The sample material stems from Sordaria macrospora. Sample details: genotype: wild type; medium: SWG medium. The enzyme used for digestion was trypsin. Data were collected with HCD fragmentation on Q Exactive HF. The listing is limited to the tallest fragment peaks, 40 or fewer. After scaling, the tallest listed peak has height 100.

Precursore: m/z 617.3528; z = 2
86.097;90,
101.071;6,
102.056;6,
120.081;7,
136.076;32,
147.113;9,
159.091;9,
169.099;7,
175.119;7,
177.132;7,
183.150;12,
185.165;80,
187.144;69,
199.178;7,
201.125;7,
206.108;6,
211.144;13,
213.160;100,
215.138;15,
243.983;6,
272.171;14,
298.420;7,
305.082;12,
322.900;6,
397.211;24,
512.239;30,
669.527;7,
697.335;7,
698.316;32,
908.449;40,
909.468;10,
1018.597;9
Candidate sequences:
* VLLPLWN[Deamidated]SYK	99%
PTMs: deamidation on N7; Molecular formula: C61H92N12O15; Error: +8.5 ppm; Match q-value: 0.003; Protein match: Isoleucine--tRNA ligase, cytoplasmic (SMACR_07812, A0A8S8ZH26); Order taken from the database: V1-L2, P4-L5, S8-Y9
Annotated peaks: 213.160 = b_2, 86.097 = imm L/I, 185.165 = a_2, 908.449 = y_7, 698.316 = y_5, 136.076 = imm Y, 512.239 = y_4, 397.211 = y_3, 211.144 = internal LP, 183.150 = internal LP-CO, 147.113 = y_1, 159.091 = imm W